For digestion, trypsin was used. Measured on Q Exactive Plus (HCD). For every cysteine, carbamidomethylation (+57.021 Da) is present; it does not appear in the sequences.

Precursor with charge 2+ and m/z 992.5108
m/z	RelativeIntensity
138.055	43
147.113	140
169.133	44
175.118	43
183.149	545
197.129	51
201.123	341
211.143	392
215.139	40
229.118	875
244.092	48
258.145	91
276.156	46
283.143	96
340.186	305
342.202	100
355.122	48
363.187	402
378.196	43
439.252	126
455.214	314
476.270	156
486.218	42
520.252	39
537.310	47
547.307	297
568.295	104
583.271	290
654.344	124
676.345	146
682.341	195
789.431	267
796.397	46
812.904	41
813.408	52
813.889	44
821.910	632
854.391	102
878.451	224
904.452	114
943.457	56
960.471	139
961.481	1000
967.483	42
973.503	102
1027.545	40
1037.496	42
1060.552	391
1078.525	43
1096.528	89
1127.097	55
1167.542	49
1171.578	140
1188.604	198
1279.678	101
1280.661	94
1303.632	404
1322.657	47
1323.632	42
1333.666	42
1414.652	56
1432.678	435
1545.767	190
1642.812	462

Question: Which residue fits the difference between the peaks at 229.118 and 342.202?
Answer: Taking the difference yields 113.084, in agreement with leucine or isoleucine (L/I), residue mass 113.084.

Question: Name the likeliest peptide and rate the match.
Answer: VELPLEDQVGDLEALSEK
Match confidence: secure, 99%
Alternative assignments: n/a

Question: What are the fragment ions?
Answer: [(147.113, "y(1)"), (276.156, "y(2)"), (363.187, "y(3)"), (476.270, "y(4)"), (547.307, "y(5)"), (676.345, "y(6)"), (789.431, "y(7)"), (904.452, "y(8)"), (961.481, "y(9)"), (1060.552, "y(10)"), (1188.604, "y(11)"), (1303.632, "y(12)"), (1432.678, "y(13)"), (1545.767, "y(14)"), (1642.812, "y(15)"), (821.910, "y(15)(2+)"), (878.451, "y(16)(2+)"), (229.118, "b(2)"), (342.202, "b(3)"), (439.252, "b(4)"), (258.145, "y(2)-H2O"), (1171.578, "y(11)-NH3"), (1414.652, "y(13)-H2O"), (812.904, "y(15)-H2O(2+)"), (201.123, "a(2)"), (183.149, "int. LP-CO"), (211.143, "int. LP"), (244.092, "int. DQ"), (340.186, "int. ELP"), (455.214, "int. PLED"), (486.218, "int. LEDQ"), (583.271, "int. PLEDQ"), (682.341, "int. PLEDQV"), (813.408, "y(15)-H2O(2+)+i")]

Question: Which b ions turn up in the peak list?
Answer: b2, b3 and b4.

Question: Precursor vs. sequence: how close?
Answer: The calculated m/z is 992.5097, so the error is +1.1 ppm.

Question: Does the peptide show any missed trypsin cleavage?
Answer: No missed sites.

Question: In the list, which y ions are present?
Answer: y1, y2, y3, y4, y5, y6, y7, y8, y9, y10, y11, y12, y13, y14, y15 and y16.